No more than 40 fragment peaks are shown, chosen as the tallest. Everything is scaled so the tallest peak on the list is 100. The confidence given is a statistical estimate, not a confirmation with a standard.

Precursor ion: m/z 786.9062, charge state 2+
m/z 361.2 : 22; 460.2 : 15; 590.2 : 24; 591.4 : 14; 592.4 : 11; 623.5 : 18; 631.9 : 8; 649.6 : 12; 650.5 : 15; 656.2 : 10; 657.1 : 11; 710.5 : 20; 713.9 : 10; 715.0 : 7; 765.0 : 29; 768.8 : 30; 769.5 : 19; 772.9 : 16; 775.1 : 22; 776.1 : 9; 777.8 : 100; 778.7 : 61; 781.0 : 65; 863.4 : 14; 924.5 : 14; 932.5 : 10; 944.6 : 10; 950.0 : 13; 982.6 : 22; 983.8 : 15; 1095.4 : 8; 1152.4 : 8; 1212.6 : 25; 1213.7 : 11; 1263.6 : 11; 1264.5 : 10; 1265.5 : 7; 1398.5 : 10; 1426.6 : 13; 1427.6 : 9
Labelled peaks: 361.2 y2, 460.2 y3, 623.5 y4, 710.5 y5, 924.5 y7, 1152.4 y9, 650.5 y10^2, 649.6 b6, 863.4 b8, 1212.6 b11, 1398.5 b12, 932.5 b9-H2O, 777.8 parent-H2O^2, 1213.7 b11+i
Shortlist: {"ATTFEVLTSYVWR": 0.99}
Modifications: none | Monoisotopic mass: 1571.7984 Da | Bond coverage: 8 of 12 | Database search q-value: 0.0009

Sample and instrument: Gel-free/label-free proteomics of soybean root including hypocotyl; protein extraction, tryptic digestion, nanoLC-MS/MS on an LTQ Orbitrap. Sample details: organism: Glycine max. The proteins were cleaved with trypsin. Note that the instrument was LTQ Orbitrap. Fragment masses are of low resolution, good to about 0.5 m/z.